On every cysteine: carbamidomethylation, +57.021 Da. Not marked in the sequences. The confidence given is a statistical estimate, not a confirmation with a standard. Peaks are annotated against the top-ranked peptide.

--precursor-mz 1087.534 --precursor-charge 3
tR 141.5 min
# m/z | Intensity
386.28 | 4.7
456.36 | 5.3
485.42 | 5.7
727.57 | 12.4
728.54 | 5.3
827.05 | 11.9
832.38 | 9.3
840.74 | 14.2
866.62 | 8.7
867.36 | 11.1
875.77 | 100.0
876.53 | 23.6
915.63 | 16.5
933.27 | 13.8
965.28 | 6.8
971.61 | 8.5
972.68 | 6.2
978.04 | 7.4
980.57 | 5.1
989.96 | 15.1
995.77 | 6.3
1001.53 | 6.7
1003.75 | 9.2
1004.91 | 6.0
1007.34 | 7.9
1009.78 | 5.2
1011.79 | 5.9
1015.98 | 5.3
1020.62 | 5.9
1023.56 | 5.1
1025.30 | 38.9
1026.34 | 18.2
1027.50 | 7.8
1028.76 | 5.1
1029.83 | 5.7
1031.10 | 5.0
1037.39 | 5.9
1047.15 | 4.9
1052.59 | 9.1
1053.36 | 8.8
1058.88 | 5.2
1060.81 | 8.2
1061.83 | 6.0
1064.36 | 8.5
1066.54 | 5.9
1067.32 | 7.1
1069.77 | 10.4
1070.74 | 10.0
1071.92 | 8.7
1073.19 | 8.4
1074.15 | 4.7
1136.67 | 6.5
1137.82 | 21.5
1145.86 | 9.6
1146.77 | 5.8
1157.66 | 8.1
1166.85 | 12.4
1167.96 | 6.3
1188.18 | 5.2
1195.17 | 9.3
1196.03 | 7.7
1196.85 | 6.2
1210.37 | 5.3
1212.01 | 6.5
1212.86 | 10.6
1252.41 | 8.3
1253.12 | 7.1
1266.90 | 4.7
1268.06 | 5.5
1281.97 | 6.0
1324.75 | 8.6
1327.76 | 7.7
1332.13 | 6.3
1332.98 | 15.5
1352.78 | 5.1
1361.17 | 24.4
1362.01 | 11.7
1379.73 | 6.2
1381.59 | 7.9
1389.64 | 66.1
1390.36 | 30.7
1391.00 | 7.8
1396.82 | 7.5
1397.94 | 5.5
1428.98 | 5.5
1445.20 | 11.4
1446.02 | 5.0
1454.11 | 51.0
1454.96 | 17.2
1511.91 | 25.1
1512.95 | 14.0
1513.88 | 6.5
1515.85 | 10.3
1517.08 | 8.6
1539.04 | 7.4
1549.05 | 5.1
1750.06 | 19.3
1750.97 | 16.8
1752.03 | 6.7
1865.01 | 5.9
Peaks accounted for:
| m/z | ion |
|---|---|
| 386.28 | y3+ |
| 485.42 | y4+ |
| 727.57 | y6+ |
| 728.54 | y6+ iso1 |
| 827.05 | y13++ |
| 840.74 | y7+ |
| 866.62 | y14-H2O++ |
| 875.77 | y14++ |
| 933.27 | y15++ |
| 971.61 | b10+ |
| 972.68 | b10+ iso1 |
| 989.96 | y16++ |
| 1003.75 | y8+ |
| 1004.91 | y8+ iso1 |
| 1025.30 | y17++ |
| 1145.86 | y19++ |
| 1166.85 | y9+ |
| 1167.96 | y9+ iso1 |
| 1195.17 | y20++ |
| 1212.86 | b12+ |
| 1252.41 | y21++ |
| 1389.64 | y24++ |
| 1396.82 | b14+ |
| 1397.94 | b14+ iso1 |
| 1428.98 | y11+ |
| 1454.11 | y25++ |
| 1511.91 | b15+ |
| 1512.95 | b15+ iso1 |
| 1515.85 | y12+ |
| 1539.04 | y27++ |
| 1750.06 | y14+ |
| 1750.97 | y14+ iso1 |
| 1865.01 | y15+ |
Best match: ALGIEGGCNVQLALDPHSFDYYIIEVNPR (strong)
PTMs: only the fixed ones
Chemical formula: C146H222N38O45S
Cleavages seen: 19 of 28
Source protein: Carbamoyl phosphate synthase large chain (carB, A6QGA4)
Residues: 274-302
Order not fixed by the main ion series: A1-L2, G3-I4, G6-C8, Q11-L12, F19-D20, I24-E25, N27-R29

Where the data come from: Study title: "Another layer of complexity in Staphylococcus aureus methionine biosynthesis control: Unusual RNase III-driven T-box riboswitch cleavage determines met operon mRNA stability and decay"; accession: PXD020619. This sample is of Staphylococcus aureus subsp. aureus str. Newman origin. Sample conditions: strain: Newman; material: cells; medium: chemically defined medium without methionine; treatment: methionine addition after methionine deprivation; dose: 10 mM methionine; time: 60 min after methionine addition; method: Orbitrap Elite, label-free. The enzyme used for digestion was trypsin. Fragmentation by CID. MS2 resolution: low (0.5 m/z tolerance).